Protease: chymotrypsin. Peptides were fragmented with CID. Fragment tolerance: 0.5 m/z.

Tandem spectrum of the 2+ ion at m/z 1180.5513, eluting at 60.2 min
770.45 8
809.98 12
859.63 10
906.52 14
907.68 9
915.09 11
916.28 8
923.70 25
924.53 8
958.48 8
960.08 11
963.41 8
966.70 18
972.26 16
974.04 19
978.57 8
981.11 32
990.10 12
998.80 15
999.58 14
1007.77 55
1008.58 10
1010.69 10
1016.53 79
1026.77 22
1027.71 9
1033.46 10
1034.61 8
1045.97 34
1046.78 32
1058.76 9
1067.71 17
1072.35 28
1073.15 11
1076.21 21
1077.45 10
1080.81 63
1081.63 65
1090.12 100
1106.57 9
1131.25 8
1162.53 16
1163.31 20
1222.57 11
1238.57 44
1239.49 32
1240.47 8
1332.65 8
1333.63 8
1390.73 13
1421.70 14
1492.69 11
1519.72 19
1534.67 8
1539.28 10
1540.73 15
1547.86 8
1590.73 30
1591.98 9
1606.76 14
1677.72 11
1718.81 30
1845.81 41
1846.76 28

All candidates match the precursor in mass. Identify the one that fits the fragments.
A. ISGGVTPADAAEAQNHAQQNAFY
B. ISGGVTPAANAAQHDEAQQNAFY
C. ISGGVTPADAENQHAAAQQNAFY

B

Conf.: 99%
Assignments:
ion	m/z
y6	770.45
y18++	974.04
b20++	981.11
b21++	1016.53
y21++	1080.81
b22++	1090.12
y10	1222.57
b15	1390.73
y12	1421.70
y13	1492.69
b16	1519.72
b17	1590.73
y14	1606.76
y15	1677.72
b18	1718.81
y17	1845.81
y17 iso1	1846.76